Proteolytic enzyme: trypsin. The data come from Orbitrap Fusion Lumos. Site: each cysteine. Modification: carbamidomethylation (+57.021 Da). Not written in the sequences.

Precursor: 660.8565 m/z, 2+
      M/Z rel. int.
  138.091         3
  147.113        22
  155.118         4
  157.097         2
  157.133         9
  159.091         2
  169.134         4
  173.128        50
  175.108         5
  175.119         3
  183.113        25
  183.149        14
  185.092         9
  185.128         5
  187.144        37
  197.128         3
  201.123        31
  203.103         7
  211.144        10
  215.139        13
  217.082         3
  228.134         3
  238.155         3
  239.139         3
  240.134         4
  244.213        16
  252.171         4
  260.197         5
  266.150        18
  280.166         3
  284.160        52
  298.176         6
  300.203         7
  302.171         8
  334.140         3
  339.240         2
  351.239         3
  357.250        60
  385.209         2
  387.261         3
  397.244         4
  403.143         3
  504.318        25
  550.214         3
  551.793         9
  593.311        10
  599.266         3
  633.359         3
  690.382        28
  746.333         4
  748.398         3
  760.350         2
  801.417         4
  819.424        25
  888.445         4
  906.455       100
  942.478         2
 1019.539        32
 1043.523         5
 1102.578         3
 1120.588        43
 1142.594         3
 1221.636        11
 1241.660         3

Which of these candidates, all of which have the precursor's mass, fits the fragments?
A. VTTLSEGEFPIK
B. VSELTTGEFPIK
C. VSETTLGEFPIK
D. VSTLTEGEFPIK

Option A.

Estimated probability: 0.99
What each peak is: 147.113 is y1, 173.128 is a2, 175.108 is TT-CO internal, 183.113 is b2-H2O, 183.149 is PI-CO internal, 185.092 is TT-H2O internal, 187.144 is TL-CO internal, 197.128 is TL-H2O internal, 201.123 is b2, 203.103 is TT internal, 211.144 is PI internal, 215.139 is TL internal, 217.082 is SE internal, 260.197 is y2, 284.160 is b3-H2O, 302.171 is b3, 334.140 is GEF internal, 339.240 is y3-H2O, 357.250 is y3, 397.244 is b4-H2O, 403.143 is SEGE internal, 504.318 is y4, 551.793 is y10-H2O^2, 633.359 is y5, 690.382 is y6, 801.417 is y7-H2O, 819.424 is y7, 888.445 is y8-H2O, 906.455 is y8, 1019.539 is y9, 1102.578 is y10-H2O, 1120.588 is y10, 1221.636 is y11